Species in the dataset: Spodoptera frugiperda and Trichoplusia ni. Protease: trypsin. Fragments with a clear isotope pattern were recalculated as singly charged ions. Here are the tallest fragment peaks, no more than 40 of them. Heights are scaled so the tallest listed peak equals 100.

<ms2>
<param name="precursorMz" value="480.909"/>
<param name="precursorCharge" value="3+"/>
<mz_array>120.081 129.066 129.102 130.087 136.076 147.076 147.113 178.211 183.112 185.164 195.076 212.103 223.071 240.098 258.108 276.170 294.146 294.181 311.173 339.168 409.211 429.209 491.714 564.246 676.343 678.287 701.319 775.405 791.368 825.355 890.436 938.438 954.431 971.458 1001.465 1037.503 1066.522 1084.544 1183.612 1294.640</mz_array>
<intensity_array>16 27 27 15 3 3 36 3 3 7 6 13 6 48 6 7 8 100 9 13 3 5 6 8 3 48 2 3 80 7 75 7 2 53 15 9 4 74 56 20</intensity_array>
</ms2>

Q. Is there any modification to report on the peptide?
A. Modifications to report: none.

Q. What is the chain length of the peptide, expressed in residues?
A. 11 residues.

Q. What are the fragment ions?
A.
147.113,y1 +K
294.181,y2 +F
409.211,y3 +D
701.319,y5 +YE
429.209,y6++ +R
971.458,y7 +N
1084.544,y8 +L
1183.612,y9 +V
258.108,b2 +EQ
129.102,y1-H2O
130.087,y1-NH3
276.170,y2-H2O
954.431,y7-NH3
1294.640,y10-NH3
240.098,b2-H2O
339.168,b3-H2O
120.081,imm. F
136.076,imm. Y

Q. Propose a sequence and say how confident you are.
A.
  EQVLNRYEDFK	very strong, 99%

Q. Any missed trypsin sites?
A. The count is 1, after R6.

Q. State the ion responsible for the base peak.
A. At m/z 294.181 the ion is y2, which denotes the last 2 residues (FK), charge 1+.

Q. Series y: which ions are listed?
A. y1, y2, y3, y5, y6, y7, y8 and y9.

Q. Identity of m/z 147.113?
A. At m/z 147.113 the ion is y1, which denotes the last residue (K), charge 1+.